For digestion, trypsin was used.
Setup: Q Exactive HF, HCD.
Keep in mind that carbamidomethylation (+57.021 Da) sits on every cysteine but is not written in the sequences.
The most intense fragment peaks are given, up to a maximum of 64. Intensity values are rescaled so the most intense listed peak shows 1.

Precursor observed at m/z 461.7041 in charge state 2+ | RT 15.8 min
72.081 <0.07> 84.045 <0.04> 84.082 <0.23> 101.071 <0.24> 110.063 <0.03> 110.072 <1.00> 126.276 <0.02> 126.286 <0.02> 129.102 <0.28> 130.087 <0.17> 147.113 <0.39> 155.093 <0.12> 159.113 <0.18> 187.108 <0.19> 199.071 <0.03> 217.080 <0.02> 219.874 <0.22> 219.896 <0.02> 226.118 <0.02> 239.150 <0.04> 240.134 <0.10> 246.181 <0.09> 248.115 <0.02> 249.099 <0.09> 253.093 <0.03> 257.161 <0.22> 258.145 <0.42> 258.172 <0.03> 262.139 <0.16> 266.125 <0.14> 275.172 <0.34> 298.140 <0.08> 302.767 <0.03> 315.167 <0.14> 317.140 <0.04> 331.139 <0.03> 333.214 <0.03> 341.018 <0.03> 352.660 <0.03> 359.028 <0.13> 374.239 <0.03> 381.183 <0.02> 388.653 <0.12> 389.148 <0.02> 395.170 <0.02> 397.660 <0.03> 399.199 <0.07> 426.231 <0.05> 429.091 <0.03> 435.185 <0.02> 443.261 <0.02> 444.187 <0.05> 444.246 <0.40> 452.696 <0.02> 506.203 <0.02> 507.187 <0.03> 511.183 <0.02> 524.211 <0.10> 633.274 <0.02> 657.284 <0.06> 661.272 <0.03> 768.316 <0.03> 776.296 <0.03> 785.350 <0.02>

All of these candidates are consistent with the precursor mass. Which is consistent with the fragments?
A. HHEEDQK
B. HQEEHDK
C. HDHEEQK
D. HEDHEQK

B - HQEEHDK.

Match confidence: 99%
Interpreted peaks: 84.045 is imm. E-H2O, 84.082 is imm. K-NH3, 101.071 is imm. Q, 110.072 is imm. H, 129.102 is y1-H2O, 130.087 is y1-NH3, 147.113 is y1, 248.115 is b2-H2O, 249.099 is b2-NH3, 262.139 is y2, 266.125 is b2, 331.139 is b5++, 381.183 is y3-H2O, 388.653 is b6++, 395.170 is b3, 399.199 is y3, 452.696 is parent-H2O++, 506.203 is b4-H2O, 507.187 is b4-NH3, 511.183 is int. EEHD, 524.211 is b4, 633.274 is a5, 657.284 is y5, 661.272 is b5, 768.316 is y6-NH3, 776.296 is b6, 785.350 is y6